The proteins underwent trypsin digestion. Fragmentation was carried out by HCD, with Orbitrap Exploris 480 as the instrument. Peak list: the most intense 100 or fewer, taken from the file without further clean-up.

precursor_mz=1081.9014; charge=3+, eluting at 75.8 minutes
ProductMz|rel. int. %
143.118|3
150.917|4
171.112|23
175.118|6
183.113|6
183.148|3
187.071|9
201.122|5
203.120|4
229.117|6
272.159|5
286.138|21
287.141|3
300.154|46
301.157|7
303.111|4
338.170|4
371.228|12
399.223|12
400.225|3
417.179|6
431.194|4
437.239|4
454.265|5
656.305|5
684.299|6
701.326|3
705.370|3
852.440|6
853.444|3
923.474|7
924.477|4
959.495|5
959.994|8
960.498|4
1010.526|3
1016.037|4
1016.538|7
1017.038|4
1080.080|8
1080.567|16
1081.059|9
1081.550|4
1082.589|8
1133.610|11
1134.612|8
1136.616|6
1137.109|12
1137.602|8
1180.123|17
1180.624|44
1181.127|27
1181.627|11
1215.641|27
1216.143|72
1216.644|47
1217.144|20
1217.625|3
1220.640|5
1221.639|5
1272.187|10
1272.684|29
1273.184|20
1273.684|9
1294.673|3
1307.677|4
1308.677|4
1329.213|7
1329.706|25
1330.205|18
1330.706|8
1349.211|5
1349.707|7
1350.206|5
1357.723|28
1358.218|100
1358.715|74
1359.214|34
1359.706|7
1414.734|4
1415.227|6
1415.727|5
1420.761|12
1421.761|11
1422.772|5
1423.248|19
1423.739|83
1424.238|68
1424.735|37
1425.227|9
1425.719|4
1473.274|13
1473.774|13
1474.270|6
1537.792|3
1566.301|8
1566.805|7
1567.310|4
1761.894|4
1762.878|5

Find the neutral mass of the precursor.
3242.682 Da; that is (m/z − 1.00728) times 3.

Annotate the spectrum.
- 175.12: y1 +R
- 705.37: y6
- 852.44: y7 +F
- 923.47: y8 +A
- 1133.61: y10 +PI
- 1220.64: y11 +S
- 1307.68: y12 +S
- 1420.76: y13 +L
- 1761.89: y16 +PED
- 959.50: y17²⁺ +R
- 1016.04: y18²⁺ +L
- 1136.62: y20²⁺ +IQ
- 1180.12: y21²⁺ +S
- 1215.64: y22²⁺ +A
- 1272.19: y23²⁺ +L
- 1329.21: y24²⁺ +N
- 1357.72: y25²⁺ +G
- 1423.25: y26²⁺ +M
- 171.11: b2 +IG
- 300.15: b3 +E
- 399.22: b4 +V
- 701.33: b7 +MGN
- 1349.21: y25-NH3²⁺
- 1414.73: y26-NH3²⁺
- 684.30: b7-NH3
- 959.99: b18-H2O²⁺
- 143.12: a2
- 272.16: a3
- 371.23: a4
- 286.14: internal GEV
- 303.11: internal MGN
- 417.18: internal GEVM
- 287.14: internal GEV+i
- 301.16: b3+i
- 400.23: b4+i
- 853.44: y7+i
- 924.48: y8+i
- 960.50: b18-H2O²⁺+i
- 1016.54: y18²⁺+i
- 1017.04: y18²⁺+2i
- 1134.61: y10+i
- 1137.11: y20²⁺+i
- 1137.60: y20²⁺+2i
- 1180.62: y21²⁺+i
- 1181.13: y21²⁺+2i
- 1181.63: y21²⁺+3i
- 1216.14: y22²⁺+i
- 1216.64: y22²⁺+2i
- 1217.14: y22²⁺+3i
- 1221.64: y11+i
- 1308.68: y12+i
- 1349.71: y25-NH3²⁺+i
- 1350.21: y25-NH3²⁺+2i
- 1415.23: y26-NH3²⁺+i
- 1415.73: y26-NH3²⁺+2i
- 1421.76: y13+i
- 1422.77: y13+2i

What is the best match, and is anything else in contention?
1. IGEVMGNLASIQLRPEDLSSPIAFQMAISR [confident, 99%]

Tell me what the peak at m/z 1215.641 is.
m/z 1215.641 is due to y22²⁺, that is, the last 22 residues (ASIQLRPEDLSSPIAFQMAISR), charge 2+.

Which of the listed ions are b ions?
b2, b3, b4 and b7.